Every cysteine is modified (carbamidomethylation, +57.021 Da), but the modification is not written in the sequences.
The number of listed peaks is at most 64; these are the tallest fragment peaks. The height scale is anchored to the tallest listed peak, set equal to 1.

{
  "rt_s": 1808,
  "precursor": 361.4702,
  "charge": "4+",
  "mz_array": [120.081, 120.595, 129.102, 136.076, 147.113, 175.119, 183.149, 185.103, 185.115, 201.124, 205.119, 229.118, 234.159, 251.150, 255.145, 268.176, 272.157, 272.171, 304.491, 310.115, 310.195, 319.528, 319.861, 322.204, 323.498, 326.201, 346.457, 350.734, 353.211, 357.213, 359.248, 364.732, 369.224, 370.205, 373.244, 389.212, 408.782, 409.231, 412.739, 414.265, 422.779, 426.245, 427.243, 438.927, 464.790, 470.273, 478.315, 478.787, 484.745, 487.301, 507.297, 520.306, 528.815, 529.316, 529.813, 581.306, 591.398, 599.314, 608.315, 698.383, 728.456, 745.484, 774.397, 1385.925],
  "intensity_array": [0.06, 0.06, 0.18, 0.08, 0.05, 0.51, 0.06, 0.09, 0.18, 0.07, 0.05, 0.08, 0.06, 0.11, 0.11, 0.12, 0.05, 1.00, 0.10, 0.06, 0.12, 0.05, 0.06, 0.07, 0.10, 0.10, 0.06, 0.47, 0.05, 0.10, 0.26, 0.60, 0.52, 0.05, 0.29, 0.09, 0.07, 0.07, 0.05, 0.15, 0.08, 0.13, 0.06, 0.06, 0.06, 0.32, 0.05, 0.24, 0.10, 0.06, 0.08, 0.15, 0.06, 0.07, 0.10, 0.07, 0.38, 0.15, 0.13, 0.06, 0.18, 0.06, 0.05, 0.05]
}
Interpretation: KRPLLHVETPPR
Match confidence: secure, 99%
Molecular formula: C65H111N21O16; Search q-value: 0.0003; Precursor neutral mass: 1441.852 Da; Residues the ladder does not order: R2-H6
Ion assignments: 175.119: y1, 272.171: y2, 369.224: y3, 185.115: y3++, 470.273: y4, 599.314: y5, 698.383: y6, 438.927: y11+++, 745.484: b6, 373.244: b6++, 422.779: b7++, 487.301: b8++, 255.145: y2-NH3, 581.306: y5-H2O, 268.176: b2-NH3, 478.315: b4-NH3, 591.398: b5-NH3, 728.456: b6-NH3, 364.732: b6-NH3++, 414.265: b7-NH3++, 478.787: b8-NH3++, 528.815: b9-H2O++, 529.316: b9-NH3++, 357.213: precursor-NH3++++, 201.124: internal-VE-CO, 229.118: internal-VE, 251.150: internal-LH

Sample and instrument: Cleaved with trypsin. The data come from Q Exactive HF.